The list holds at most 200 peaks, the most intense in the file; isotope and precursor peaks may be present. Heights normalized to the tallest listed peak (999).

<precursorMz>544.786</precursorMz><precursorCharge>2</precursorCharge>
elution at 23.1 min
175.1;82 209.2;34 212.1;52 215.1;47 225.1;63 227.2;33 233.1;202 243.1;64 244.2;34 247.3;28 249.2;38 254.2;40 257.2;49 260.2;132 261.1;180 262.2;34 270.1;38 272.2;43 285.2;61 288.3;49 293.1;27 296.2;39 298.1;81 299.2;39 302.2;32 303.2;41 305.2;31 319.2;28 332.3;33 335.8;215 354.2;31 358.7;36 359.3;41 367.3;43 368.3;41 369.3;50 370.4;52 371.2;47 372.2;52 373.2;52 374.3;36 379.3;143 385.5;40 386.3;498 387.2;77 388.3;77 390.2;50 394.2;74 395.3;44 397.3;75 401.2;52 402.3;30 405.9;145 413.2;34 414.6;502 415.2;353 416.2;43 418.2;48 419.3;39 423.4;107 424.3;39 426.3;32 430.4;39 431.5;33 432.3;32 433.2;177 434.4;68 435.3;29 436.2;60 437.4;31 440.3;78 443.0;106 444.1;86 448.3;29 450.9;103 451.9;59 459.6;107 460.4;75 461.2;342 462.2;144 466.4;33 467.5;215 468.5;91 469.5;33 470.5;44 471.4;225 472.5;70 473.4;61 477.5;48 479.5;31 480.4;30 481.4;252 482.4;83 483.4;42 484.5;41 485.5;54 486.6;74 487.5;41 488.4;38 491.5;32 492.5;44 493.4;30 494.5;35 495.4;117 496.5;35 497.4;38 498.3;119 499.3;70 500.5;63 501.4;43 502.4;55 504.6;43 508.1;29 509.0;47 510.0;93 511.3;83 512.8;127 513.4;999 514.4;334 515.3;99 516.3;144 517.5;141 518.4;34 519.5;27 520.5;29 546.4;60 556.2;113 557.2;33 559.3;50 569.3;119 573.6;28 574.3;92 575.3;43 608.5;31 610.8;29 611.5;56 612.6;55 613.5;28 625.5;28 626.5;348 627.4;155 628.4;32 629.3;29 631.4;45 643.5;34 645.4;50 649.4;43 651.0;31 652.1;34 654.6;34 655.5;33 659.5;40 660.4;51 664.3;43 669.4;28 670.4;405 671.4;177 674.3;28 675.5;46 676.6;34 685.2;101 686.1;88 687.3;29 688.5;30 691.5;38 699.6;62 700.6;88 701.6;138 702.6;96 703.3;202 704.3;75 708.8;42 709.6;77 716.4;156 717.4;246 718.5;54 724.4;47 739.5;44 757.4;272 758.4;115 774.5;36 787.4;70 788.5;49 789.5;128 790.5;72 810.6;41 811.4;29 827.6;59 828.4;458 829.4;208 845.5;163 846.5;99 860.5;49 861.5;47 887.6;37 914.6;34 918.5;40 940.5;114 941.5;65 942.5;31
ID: FLASHFPNR 0.99
Modifications: none
Theoretical neutral mass: 1087.5563 Da
Intensity explained: 25%
Backbone bonds with an ion: 6 of 8
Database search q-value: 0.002
Species: Homo sapiens
Measured neutral mass: 1087.557 Da
Order taken from the database: H5-F6, P7-N8
Annotated peaks: 175.1 (y1), 386.3 (y3), 670.4 (y5), 335.8 (y5^2+), 757.4 (y6), 379.3 (y6^2+), 828.4 (y7), 414.6 (y7^2+), 471.4 (y8^2+), 261.1 (b2), 332.3 (b3), 703.3 (b6), 914.6 (b8), 516.3 (y4-NH3), 233.1 (a2), 387.2 (y3 M+1), 671.4 (y5 M+1), 704.3 (b6 M+1), 758.4 (y6 M+1), 829.4 (y7 M+1)

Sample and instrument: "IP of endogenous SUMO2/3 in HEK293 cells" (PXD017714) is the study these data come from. In terms of species, the sample is from Homo sapiens. Sample conditions: strain: HEK293 Flp-In T-REx; material: cells; genotype: tetracycline-inducible BirA*-glucocorticoid receptor (wild type GR); treatment: vehicle (ethanol); time: 2 h; temperature: heat shock 43 °C; extract: SUMO2/3 immunoprecipitation. Proteins were proteolysed with trypsin. Peptides were fragmented with CID and the spectra were recorded on LTQ Orbitrap Elite. The fragment scans are low resolution (about ±0.5 m/z).